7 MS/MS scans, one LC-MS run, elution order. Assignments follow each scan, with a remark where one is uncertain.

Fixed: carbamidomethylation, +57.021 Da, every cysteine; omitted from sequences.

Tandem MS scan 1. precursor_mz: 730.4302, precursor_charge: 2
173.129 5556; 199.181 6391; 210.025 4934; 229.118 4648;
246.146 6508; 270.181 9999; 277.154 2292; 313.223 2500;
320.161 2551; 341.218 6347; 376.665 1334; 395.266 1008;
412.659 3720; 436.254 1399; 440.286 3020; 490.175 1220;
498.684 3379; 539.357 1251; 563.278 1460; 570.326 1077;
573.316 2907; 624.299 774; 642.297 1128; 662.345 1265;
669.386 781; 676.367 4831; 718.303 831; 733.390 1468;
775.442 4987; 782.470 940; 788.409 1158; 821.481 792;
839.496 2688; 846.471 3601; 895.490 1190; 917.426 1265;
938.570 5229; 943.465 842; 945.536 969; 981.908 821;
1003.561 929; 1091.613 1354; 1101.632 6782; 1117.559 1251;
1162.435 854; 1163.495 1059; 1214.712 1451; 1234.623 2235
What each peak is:
y2-NH3	229.118
y2	246.146
b3	270.181
int GVY	320.161
y3-H2O	341.218
b5	440.286
b6	539.357
b8	782.470
b9-H2O	821.481
b9	839.496
b10	938.570
y9-NH3	1003.561
y10	1091.613
b11	1101.632
b12	1214.712
Peptide: VGLVAVDKGVYILN
How sure: 99%
Formula: C68H114N16O19
Theoretical neutral mass: 1458.8446 Da
Error: +0.8 ppm
Share of listed intensity explained: 44%

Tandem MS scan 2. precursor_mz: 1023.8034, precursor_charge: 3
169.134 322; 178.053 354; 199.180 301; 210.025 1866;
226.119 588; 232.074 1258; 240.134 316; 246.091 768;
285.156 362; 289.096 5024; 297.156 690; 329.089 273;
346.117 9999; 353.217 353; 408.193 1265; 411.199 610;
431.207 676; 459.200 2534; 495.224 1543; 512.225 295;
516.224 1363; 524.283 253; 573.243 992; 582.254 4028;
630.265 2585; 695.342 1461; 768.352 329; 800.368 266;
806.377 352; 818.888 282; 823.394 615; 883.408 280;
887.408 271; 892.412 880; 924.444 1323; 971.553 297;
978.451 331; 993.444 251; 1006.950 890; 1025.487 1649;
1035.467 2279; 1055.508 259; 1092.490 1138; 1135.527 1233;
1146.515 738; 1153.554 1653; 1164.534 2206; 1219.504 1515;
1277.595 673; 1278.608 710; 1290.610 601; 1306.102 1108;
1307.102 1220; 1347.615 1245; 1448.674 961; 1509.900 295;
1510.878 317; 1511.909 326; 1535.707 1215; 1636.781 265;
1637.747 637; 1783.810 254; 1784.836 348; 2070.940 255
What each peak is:
b2	232.074
int MGG	246.091
int GGLG	285.156
b3	289.096
b4	346.117
y3	408.193
a5	431.207
b5	459.200
y4	495.224
b6	516.224
b7	573.243
y5	582.254
b8	630.265
y6	695.342
y14 2+	768.352
b10	800.368
y7-NH3	806.377
y15 2+	818.888
y7	823.394
y16-H2O 2+	883.408
b11	887.408
y16 2+	892.412
y8	924.444
y18 2+	978.451
y19 2+	1006.950
y9	1025.487
y20 2+	1035.467
y22 2+	1135.527
y10	1153.554
y26 2+	1277.595
y11	1290.610
y27 2+	1306.102
y12	1347.615
y13	1448.674
y14	1535.707
y15	1636.781
y16	1783.810
Peptide: (+43.01)-GMGGLGGGLGSLGGGDFTSTGHQTTQISSCTK
How sure: 90%
Formula: C124H201N39O48S2
Theoretical neutral mass: 3068.3928 Da
Error: -1.4 ppm
Share of listed intensity explained: 76%
Taxon: Salmo salar

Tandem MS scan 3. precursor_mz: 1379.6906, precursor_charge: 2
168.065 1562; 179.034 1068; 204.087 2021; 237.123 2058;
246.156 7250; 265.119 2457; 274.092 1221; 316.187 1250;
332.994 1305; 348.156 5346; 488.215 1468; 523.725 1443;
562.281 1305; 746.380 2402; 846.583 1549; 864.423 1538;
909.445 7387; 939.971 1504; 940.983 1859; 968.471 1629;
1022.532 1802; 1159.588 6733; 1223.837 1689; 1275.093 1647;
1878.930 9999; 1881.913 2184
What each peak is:
a2	237.123
y2	246.156
b2	265.119
int TIT	316.187
b3-H2O	348.156
y7	746.380
y8	909.445
y17 2+	939.971
y9	1022.532
y10	1159.588
y17	1878.930
Peptide: TYTITGLEPGTSYTIHIYTINGDAR as its M+1 isotope
How sure: 90%
Formula: C123H189N31O41
Theoretical neutral mass: 2756.3657 Da
Share of listed intensity explained: 67%

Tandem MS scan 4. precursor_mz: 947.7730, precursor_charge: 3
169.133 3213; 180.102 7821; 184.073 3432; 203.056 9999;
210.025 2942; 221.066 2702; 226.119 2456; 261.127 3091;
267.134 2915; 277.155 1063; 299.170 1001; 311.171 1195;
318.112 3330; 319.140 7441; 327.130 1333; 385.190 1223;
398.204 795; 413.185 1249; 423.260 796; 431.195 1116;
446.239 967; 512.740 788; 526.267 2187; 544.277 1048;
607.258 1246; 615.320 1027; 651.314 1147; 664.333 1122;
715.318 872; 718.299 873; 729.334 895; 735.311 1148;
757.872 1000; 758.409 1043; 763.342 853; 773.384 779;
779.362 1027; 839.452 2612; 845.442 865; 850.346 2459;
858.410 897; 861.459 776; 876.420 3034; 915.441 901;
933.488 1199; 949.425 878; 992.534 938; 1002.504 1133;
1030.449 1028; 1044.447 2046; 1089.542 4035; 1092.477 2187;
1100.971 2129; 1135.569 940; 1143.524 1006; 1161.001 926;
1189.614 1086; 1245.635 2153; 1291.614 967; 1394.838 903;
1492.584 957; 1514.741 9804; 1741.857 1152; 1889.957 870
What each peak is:
b2	261.127
y2	267.134
b6-CH4SO	651.314
b6	715.318
b19-NH3 2+	1092.477
b19 2+	1100.971
Peptide: LM(+15.99)AGYYIFDDNNHHSTFTGFLLFT as its M+1 isotope
How sure: 60%
Alternatives: something else (40%)

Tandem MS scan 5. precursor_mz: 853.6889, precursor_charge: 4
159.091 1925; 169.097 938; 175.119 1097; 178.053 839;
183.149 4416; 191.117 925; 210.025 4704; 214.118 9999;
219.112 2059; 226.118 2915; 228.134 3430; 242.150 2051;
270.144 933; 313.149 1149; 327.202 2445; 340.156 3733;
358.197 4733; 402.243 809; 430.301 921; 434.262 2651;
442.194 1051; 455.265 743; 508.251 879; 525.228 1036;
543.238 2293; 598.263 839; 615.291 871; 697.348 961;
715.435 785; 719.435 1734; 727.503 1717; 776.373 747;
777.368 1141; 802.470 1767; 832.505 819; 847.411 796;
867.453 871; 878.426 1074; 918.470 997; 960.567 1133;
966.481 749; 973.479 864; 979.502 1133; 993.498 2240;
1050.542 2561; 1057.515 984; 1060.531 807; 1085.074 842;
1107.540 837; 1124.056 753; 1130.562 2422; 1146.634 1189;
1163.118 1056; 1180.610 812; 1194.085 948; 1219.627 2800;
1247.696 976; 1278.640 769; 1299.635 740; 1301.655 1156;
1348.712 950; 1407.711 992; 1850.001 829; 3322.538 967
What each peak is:
b2	214.118
b3	327.202
y3	358.197
b4	455.265
b5-NH3	598.263
b5	615.291
y6	697.348
b23 3+	867.453
b15 2+	918.470
b28 3+	1050.542
b20-NH3 2+	1130.562
y22-H2O 2+	1219.627
Peptide: VNIQCPIECLRPELLADALAEGHIPQNPLE as its M+2 isotope
How sure: 90%
Formula: C148H241N41O47S2
Theoretical neutral mass: 3408.7170 Da
Share of listed intensity explained: 29%

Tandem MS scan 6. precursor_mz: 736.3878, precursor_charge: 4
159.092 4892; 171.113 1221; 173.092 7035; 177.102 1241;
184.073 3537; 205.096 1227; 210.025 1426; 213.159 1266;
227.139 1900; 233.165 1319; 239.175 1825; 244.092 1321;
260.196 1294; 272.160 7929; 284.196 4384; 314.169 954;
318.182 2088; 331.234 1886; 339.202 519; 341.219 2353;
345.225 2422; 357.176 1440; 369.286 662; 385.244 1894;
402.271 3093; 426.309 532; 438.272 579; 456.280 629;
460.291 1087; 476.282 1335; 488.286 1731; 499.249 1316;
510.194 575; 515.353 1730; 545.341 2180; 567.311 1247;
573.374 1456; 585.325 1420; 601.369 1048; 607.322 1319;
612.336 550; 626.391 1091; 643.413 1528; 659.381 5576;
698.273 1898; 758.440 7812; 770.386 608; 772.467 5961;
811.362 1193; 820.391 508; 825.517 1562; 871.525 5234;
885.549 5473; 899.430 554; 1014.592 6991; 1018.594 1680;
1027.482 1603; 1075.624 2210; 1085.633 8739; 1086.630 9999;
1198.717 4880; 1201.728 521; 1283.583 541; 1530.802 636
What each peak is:
imm W	159.092
b2	171.113
y2	260.196
b3	284.196
int LGF	318.182
y3	331.234
int GILG	341.219
int LDQ	357.176
y4-NH3	385.244
y4	402.271
y5	515.353
a6	573.374
b6	601.369
y6-NH3	626.391
y6	643.413
y7	758.440
y8	871.525
y9	1018.594
Peptide: LGILGFLSTGDEHAPGNWGFLDQIAALK as its M+2 isotope
How sure: 80%
Alternatives: LGILGFLSTGDEHAPGN(+0.98)WGFLDQIAALK as its M+1 isotope (10%)

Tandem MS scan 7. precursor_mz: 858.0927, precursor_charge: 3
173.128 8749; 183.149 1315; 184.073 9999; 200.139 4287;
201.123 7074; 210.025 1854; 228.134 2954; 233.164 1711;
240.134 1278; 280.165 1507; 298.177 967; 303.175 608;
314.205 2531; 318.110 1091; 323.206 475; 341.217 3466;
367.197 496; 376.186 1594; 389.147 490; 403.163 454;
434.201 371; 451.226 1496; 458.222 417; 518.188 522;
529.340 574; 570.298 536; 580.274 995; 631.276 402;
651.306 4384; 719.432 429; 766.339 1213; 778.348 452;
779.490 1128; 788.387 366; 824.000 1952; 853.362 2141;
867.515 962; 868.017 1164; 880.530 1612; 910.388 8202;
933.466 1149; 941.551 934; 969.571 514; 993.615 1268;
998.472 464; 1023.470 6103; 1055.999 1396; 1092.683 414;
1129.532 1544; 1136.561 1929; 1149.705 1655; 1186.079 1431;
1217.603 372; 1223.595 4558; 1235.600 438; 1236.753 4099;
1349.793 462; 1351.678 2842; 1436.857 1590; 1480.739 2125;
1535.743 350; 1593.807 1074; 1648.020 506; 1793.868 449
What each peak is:
a2	173.128
b2	201.123
b3	314.205
int DMA	318.110
int LFD	376.186
int DMAA	389.147
int MAAE	403.163
y3-NH3	434.201
y3	451.226
y4	580.274
y5	651.306
y6	766.339
y7	853.362
y8	910.388
y18 2+	998.472
y9	1023.470
y19 2+	1055.999
y20 2+	1129.532
y10	1136.561
y21 2+	1186.079
y11	1223.595
y12	1351.678
y13	1480.739
y14	1593.807
y16	1793.868
Peptide: SLLFDMAAEIEKSLLGSDAEFER as its M+1 isotope
How sure: 99%
Formula: C113H179N27O39S
Theoretical neutral mass: 2570.2574 Da
Share of listed intensity explained: 54%
Taxon: Salmo salar

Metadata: Sample organism: Salmo salar. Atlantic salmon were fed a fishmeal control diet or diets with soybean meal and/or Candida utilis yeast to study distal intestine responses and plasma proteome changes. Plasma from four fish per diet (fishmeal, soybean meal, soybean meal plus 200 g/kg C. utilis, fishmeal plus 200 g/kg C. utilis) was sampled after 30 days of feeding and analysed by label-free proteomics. Recorded for this sample: material: blood plasma. The sample was digested using trypsin. Run on Q Exactive.